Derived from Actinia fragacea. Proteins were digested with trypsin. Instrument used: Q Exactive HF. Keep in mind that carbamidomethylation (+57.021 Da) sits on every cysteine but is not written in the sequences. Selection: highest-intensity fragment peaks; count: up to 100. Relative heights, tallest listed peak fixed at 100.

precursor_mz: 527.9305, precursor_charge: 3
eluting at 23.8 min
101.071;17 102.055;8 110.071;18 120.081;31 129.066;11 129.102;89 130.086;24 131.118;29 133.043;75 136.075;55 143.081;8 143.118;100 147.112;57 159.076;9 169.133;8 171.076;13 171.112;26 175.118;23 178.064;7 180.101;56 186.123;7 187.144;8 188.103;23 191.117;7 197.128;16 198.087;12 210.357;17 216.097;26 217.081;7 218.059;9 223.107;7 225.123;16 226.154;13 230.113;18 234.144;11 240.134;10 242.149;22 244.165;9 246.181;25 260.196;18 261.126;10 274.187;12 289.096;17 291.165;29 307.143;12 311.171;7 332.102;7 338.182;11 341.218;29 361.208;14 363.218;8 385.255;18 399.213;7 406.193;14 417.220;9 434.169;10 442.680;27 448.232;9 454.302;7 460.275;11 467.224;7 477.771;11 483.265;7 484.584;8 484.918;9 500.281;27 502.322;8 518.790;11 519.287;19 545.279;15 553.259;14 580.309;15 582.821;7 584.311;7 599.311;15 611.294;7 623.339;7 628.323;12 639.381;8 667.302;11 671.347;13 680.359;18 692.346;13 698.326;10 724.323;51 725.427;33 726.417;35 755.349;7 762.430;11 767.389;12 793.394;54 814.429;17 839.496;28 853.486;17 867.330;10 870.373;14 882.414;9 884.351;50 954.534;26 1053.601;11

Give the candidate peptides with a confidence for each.
KQDVGATDSGYVDVK [near certain]

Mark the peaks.
101.071 = imm. Q, 120.081 = b2-H2O(2+), 129.102 = y1-H2O, 130.086 = y1-NH3, 136.075 = imm. Y, 147.112 = y1, 240.134 = b2-NH3, 246.181 = y2, 361.208 = y3, 460.275 = y4, 599.311 = b6, 611.294 = b12(2+), 623.339 = y5, 680.359 = y6, 767.389 = y7, 882.414 = y8
Probably co-isolated: GLCGNFDGSK [z=2] - 171.112 = b2, 234.144 = y2, 291.165 = y3, 406.193 = y4, 553.259 = y5, 667.302 = y6, 724.323 = y7, 884.351 = y8